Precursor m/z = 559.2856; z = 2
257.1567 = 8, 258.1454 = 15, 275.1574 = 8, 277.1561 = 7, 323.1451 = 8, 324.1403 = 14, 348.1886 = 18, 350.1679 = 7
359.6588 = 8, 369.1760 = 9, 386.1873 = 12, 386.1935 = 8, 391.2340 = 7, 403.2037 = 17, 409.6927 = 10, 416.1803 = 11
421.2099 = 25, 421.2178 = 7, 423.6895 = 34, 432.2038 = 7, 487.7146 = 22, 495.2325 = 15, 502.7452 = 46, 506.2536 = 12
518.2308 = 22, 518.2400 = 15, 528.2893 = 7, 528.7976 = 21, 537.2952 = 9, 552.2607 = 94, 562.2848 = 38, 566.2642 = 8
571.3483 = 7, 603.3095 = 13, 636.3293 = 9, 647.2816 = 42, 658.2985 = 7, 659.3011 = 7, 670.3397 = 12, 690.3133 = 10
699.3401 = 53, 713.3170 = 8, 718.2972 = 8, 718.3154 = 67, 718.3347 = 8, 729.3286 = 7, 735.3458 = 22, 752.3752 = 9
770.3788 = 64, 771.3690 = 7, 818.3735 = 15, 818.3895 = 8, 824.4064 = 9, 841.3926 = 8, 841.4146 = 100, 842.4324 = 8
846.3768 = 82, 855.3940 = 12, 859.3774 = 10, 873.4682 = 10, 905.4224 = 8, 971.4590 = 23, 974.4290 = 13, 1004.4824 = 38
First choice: LYAAHNTAEK
Certainty: secure
Molecular formula: C49H76N14O16
Theoretical neutral mass: 1116.5564 Da
Precursor error: +0.2 ppm
From protein: Uncharacterized protein (NEF87_001843, A0ABY6HQE2)
Neutral mass: 1116.557 Da
Assignments:
  258.1454 y2-H2O
  277.1561 b2
  323.1451 int(AHN)
  348.1886 b3
  350.1679 y6++
  386.1935 b7++
  416.1803 int(NTAE)
  421.2099 y8++
  502.7452 y9++
  562.2848 y5
  670.3397 b6
  699.3401 y6
  752.3752 y7-H2O
  770.3788 y7
  771.3690 b7
  824.4064 b8-H2O
  841.4146 y8
  971.4590 b9
  1004.4824 y9

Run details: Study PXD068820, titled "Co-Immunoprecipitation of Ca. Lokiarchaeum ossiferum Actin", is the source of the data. The origin of the sample is Candidatus Lokiarchaeum ossiferum. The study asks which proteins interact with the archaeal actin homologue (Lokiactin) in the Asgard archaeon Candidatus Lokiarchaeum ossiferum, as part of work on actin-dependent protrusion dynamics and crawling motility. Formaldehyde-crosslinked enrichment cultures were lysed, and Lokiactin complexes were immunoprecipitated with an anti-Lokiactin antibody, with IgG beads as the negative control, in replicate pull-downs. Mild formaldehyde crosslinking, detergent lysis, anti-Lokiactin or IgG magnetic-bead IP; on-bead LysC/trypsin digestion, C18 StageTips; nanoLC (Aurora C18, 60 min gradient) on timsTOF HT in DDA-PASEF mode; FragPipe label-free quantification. Conditions of this sample: material: formaldehyde-crosslinked cell lysate; treatment: IgG beads (control); extract: immunoprecipitation, on-bead digest. Digestion was done with trypsin. Measured on timsTOF HT.